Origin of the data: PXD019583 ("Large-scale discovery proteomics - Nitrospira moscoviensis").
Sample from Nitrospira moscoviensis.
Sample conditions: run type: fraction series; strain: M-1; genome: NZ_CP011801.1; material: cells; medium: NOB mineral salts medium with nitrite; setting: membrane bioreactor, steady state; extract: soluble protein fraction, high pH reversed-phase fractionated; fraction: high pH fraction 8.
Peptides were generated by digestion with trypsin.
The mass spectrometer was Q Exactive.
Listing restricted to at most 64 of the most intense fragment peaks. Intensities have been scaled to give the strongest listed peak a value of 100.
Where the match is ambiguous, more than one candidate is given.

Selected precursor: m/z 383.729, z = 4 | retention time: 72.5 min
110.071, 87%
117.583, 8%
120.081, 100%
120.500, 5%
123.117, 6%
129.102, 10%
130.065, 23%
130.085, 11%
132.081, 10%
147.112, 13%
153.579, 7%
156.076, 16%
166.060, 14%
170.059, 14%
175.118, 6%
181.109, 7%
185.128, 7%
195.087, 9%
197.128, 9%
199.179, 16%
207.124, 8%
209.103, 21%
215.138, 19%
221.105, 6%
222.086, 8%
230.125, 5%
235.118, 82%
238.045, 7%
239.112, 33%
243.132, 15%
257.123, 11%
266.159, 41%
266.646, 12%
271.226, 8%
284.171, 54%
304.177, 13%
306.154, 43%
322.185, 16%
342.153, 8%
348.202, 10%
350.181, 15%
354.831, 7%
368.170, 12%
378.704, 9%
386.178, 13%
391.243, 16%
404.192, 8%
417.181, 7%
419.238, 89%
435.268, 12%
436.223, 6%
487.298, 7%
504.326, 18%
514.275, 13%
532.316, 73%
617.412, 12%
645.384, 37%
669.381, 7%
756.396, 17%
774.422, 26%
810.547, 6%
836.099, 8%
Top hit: IPHAILLEIFTHK (confidence 99%)
PTMs: none; Intensity explained: 73%; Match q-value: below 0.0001; Organism: Nitrospira moscoviensis; Measured neutral mass: 1530.887 Da; Stretches of unproven order: I1-H3, E8-I9, F10-T11
Peaks accounted for:
y1	147.112
y2	284.171
y4++	266.646
y6	774.422
b3	348.202
b4	419.238
b5	532.316
y1-H2O	129.102
y1-NH3	130.085
y2-H2O	266.159
y4-H2O	514.275
y6-H2O	756.396
y6-H2O++	378.704
b8-H2O++	435.268
a4	391.243
a5	504.326
internal HA-CO	181.109
internal AI	185.128
internal PH-CO	207.124
internal HA	209.103
internal LE-CO	215.138
internal TH-H2O	221.105
internal PH	235.118
internal TH	239.112
internal LE	243.132
internal PHA	306.154
internal HAI	322.185
internal FTH-H2O	368.170
internal FTH	386.178
H immonium	110.071
F immonium	120.081